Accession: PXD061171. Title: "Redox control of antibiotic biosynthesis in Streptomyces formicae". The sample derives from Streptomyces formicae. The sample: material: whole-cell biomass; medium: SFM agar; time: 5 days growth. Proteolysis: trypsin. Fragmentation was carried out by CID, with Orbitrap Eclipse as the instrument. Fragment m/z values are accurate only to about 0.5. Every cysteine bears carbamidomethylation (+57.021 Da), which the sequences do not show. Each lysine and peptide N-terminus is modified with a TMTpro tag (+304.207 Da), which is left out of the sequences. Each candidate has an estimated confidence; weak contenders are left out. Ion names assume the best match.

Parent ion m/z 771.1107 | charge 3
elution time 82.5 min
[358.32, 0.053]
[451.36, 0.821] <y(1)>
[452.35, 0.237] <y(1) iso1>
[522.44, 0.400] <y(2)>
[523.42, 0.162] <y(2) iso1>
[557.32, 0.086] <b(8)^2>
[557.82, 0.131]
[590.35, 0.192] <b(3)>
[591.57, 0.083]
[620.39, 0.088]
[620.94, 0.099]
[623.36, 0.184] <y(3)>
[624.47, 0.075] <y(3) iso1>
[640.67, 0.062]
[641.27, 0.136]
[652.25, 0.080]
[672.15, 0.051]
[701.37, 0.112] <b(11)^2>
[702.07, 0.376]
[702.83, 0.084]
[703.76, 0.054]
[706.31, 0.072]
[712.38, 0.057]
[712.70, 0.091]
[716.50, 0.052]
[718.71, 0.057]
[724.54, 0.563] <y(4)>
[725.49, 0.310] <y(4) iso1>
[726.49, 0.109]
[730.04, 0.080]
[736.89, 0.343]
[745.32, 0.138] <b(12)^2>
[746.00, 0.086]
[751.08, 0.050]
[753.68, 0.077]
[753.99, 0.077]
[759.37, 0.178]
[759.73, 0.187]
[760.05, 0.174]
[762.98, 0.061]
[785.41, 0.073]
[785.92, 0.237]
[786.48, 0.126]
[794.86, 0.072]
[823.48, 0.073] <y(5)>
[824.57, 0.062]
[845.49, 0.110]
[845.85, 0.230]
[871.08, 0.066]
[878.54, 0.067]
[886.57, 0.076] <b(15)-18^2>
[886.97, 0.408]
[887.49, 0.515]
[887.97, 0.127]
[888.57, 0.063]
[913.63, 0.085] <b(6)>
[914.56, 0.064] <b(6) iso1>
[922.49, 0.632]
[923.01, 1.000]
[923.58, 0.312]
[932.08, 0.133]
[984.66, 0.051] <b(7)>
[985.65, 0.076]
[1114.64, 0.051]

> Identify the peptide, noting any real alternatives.
TAIPLIAECGASVTTAK
Match confidence: firm

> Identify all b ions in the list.
b3, b6, b7, b8, b11 and b12.

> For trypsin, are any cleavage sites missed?
No site was missed.